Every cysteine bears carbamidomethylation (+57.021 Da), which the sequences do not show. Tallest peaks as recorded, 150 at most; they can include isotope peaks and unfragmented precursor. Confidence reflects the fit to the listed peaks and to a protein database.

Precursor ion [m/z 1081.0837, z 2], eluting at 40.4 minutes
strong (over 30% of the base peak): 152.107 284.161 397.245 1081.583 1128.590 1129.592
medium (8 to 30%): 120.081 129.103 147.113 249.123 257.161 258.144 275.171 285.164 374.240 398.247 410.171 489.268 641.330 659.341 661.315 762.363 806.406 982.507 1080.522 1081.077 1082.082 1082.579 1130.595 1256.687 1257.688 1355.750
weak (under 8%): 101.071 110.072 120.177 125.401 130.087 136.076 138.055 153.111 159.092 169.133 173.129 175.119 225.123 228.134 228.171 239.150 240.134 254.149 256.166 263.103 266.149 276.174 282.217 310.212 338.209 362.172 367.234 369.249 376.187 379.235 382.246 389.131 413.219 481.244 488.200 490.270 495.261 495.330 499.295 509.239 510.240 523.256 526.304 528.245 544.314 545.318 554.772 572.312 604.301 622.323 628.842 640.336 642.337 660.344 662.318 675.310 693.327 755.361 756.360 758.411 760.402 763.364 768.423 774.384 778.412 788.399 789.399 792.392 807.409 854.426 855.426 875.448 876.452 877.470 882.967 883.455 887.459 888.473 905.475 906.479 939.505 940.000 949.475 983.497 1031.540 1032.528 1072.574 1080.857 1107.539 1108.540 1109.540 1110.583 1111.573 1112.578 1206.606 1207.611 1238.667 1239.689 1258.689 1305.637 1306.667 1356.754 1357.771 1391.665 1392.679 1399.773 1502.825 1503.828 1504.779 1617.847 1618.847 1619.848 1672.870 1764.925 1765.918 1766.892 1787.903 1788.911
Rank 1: SK[Crotonyl]IFDFVKPGVITGDDVQK (prob. 99%)
Modifications: crotonylation on K2; Molecular formula: C100H157N23O30; Precursor mass error: +2.9 ppm; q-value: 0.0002; From protein: Fructose-bisphosphate aldolase class 2 (fbaA, P0AB72); Residues: 2-20; Protein's organism: Escherichia coli; Observed mass: 2160.153 Da; Order not shown by the fragments: S1-K2, G10-V11
Assigned peaks:
101.071: imm(Q)
120.081: imm(F)
129.103: y1-18
130.087: y1-17
147.113: y1
228.134: internal-VQ
228.171: internal-VK
254.149: internal-PGV
256.166: a2
257.161: y2-18
258.144: y2-17
263.103: internal-FD
266.149: b2-18
275.171: y2
276.174: y2 isotope
282.217: internal-K[Crotonyl]I-28
284.161: b2
285.164: b2 isotope
310.212: internal-K[Crotonyl]I
362.172: internal-DFV
367.234: internal-PGVI
369.249: a3
374.240: y3
376.187: internal-IFD
379.235: b3-18
382.246: internal-VKPG
389.131: internal-TGDD
397.245: b3
398.247: b3 isotope
410.171: internal-FDF
489.268: y4
490.270: internal-DFVK
509.239: internal-FDFV
510.240: internal-FDFV isotope
523.256: internal-IFDF
526.304: b4-18
544.314: b4
545.318: b4 isotope
572.312: internal-K[Crotonyl]IFD
604.301: y5
628.842: y12^2+
641.330: b5-18
642.337: b5-18 isotope
659.341: b5
660.344: b5 isotope
661.315: y6
662.318: y6 isotope
762.363: y7
763.364: y7 isotope
778.412: a6
788.399: b6-18
789.399: b6-18 isotope
806.406: b6
807.409: b6 isotope
875.448: y8
876.452: y8 isotope
882.967: y16^2+
887.459: b7-18
905.475: b7
906.479: b7 isotope
939.505: y17^2+
940.000: y17^2+ isotope
1031.540: y10
1072.574: precursor-17^2+
1081.077: precursor^2+
1081.583: precursor^2+ isotope
1082.082: precursor^2+ 2nd isotope
1082.579: precursor^2+ 3rd isotope
1110.583: y11-18
1128.590: y11
1129.592: y11 isotope
1130.595: y11 2nd isotope
1238.667: y12-18
1256.687: y12
1257.688: y12 isotope
1258.689: y12 2nd isotope
1355.750: y13
1356.754: y13 isotope
1502.825: y14
1503.828: y14 isotope
1617.847: y15
1618.847: y15 isotope
1619.848: y15 2nd isotope
1764.925: y16
1765.918: y16 isotope
1787.903: b16
1788.911: b16 isotope

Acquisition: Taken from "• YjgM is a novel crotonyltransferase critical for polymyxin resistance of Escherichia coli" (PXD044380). Sample species: Escherichia coli. Experimental condition: material: whole-cell protein; genotype: wild type; extract: crotonyl-lysine peptide enrichment. Protein digestion was performed with trypsin. Which instrument and fragmentation? Q Exactive and HCD.